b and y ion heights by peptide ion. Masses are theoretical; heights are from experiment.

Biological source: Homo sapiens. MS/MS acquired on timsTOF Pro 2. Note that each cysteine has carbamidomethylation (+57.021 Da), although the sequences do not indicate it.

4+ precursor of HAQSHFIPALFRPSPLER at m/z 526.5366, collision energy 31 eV
1. mz[641.867]=100 y11^2+
2. mz[698.383]=90 y6
3. mz[593.341]=79 y10^2+
4. mz[708.321]=60 b6
5. mz[354.664]=53 b6^2+
6. mz[514.298]=41 y4
7. mz[561.253]=41 b5
8. mz[601.330]=41 y5
9. mz[771.943]=41 y13^2+
10. mz[424.194]=22 b4
11. mz[501.280]=22 y8^2+

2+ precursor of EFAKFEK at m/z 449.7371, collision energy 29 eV
1. mz[277.118]=100 b2
2. mz[476.250]=85 b4
3. mz[769.424]=65 y6
4. mz[551.319]=57 y4
5. mz[622.356]=17 y5

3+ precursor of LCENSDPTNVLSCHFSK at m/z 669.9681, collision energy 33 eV
1. mz[596.793]=100 y10^2+
2. mz[383.171]=80 y6^2+
3. mz[518.272]=75 y4
4. mz[977.487]=73 y8
5. mz[1031.410]=60 b9
6. mz[403.165]=57 b3
7. mz[765.335]=51 y6
8. mz[878.419]=51 y7
9. mz[546.269]=47 y9^2+
10. mz[1289.631]=45 y11
11. mz[439.713]=39 y7^2+
12. mz[803.370]=38 y14^2+
13. mz[678.303]=29 y5
14. mz[645.319]=27 y11^2+
15. mz[604.240]=24 b5
16. mz[1091.530]=21 y9
17. mz[719.266]=13 b6
18. mz[517.208]=11 b4
19. mz[947.907]=10 y16^2+

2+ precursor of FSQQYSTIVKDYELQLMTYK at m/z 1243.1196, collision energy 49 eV
1. mz[655.348]=100 y5
2. mz[491.225]=87 b4
3. mz[955.452]=57 b8
4. mz[1054.520]=55 b9
5. mz[542.264]=23 y4
6. mz[310.176]=21 y2

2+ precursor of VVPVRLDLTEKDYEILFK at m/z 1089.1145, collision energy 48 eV
1. mz[520.349]=100 y4
2. mz[812.455]=98 y6
3. mz[664.450]=92 b6
4. mz[779.477]=80 b7
5. mz[407.265]=54 y3
6. mz[1398.751]=54 y11
7. mz[551.366]=48 b5
8. mz[1365.774]=46 b12
9. mz[1250.747]=22 b11

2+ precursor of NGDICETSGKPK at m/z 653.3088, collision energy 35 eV
1. mz[617.362]=100 y6
2. mz[287.099]=58 b3
3. mz[1062.452]=42 b10
4. mz[516.314]=38 y5
5. mz[372.261]=34 y3
6. mz[244.166]=29 y2
7. mz[746.404]=28 y7
8. mz[400.183]=27 b4
9. mz[906.435]=27 y8
10. mz[429.282]=17 y4
11. mz[1019.519]=7 y9

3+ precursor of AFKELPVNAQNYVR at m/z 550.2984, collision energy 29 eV
1. mz[551.294]=100 y4
2. mz[589.334]=58 b5
3. mz[864.432]=55 y7
4. mz[785.456]=45 b7
5. mz[750.389]=42 y6
6. mz[437.251]=41 y3
7. mz[686.387]=36 b6
8. mz[899.499]=36 b8
9. mz[530.780]=31 y9^2+
10. mz[1060.553]=28 y9
11. mz[963.501]=25 y8
12. mz[679.352]=23 y5
13. mz[347.208]=22 b3
14. mz[970.536]=21 b9
15. mz[715.891]=20 y12^2+
16. mz[343.697]=12 b6^2+
17. mz[476.250]=8 b4

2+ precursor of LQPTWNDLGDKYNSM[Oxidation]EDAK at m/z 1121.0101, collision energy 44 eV
1. mz[440.250]=100 b4
2. mz[1101.488]=52 y9
3. mz[740.373]=25 b6
4. mz[1273.536]=24 y11
5. mz[1615.690]=24 y14

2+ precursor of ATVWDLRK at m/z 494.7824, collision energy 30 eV
1. mz[531.325]=100 y4
2. mz[416.298]=90 y3
3. mz[717.404]=75 y5
4. mz[816.473]=16 y6
5. mz[842.452]=6 b7
6. mz[303.214]=3 y2
7. mz[917.520]=3 y7

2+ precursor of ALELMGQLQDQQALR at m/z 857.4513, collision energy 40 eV
1. mz[427.255]=100 b4
2. mz[730.384]=77 y6
3. mz[558.296]=74 b5
4. mz[1156.607]=71 y10
5. mz[487.299]=71 y4
6. mz[314.171]=60 b3
7. mz[359.240]=55 y3
8. mz[185.128]=52 b2
9. mz[1287.647]=51 y11
10. mz[288.203]=47 y2
11. mz[615.317]=44 b6
12. mz[858.443]=44 y7
13. mz[615.357]=43 y5
14. mz[971.527]=38 y8
15. mz[743.376]=35 b7
16. mz[984.518]=26 b9
17. mz[1400.731]=20 y12
18. mz[1099.585]=18 y9
19. mz[856.460]=17 b8
20. mz[1426.699]=9 b13

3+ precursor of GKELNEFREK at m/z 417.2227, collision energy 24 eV
1. mz[411.709]=100 y6^2+
2. mz[532.772]=77 y8^2+
3. mz[708.367]=74 y5
4. mz[290.166]=69 y4^2+
5. mz[428.250]=58 b4
6. mz[468.251]=47 y7^2+
7. mz[579.325]=46 y4
8. mz[432.257]=45 y3
9. mz[935.495]=38 y7
10. mz[822.410]=38 y6
11. mz[1064.537]=34 y8
12. mz[596.820]=32 y9^2+
13. mz[542.293]=29 b5
14. mz[671.336]=29 b6
15. mz[276.155]=18 y2
16. mz[315.166]=15 b3

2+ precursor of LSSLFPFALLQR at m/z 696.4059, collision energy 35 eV
1. mz[844.504]=100 y7
2. mz[288.155]=37 b3
3. mz[991.572]=24 y8
4. mz[401.239]=21 b4
5. mz[1278.720]=19 y11
6. mz[548.308]=18 b5
7. mz[529.346]=17 y4
8. mz[416.262]=17 y3
9. mz[1191.688]=14 y10
10. mz[747.451]=13 y6
11. mz[303.178]=9 y2
12. mz[600.383]=8 y5
13. mz[1104.656]=4 y9

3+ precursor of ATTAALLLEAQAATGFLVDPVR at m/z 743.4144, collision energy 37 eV
1. mz[371.240]=100 y3
2. mz[585.336]=40 y5
3. mz[345.177]=39 b4
4. mz[902.509]=37 y8
5. mz[698.420]=34 y6
6. mz[486.267]=32 y4
7. mz[1003.557]=27 y9
8. mz[423.248]=17 y7^2+
9. mz[845.488]=16 y7
10. mz[529.298]=16 b6
11. mz[1074.594]=15 y10
12. mz[642.382]=14 b7
13. mz[1154.642]=14 b12
14. mz[1273.690]=13 y12
15. mz[1145.631]=11 y11
16. mz[416.214]=11 b5
17. mz[1083.604]=10 b11
18. mz[1344.727]=10 y13
19. mz[573.319]=9 y11^2+
20. mz[537.801]=9 y10^2+
21. mz[737.388]=6 y14^2+
22. mz[884.509]=5 b9
23. mz[955.546]=3 b10
24. mz[1326.726]=3 b14
25. mz[755.466]=2 b8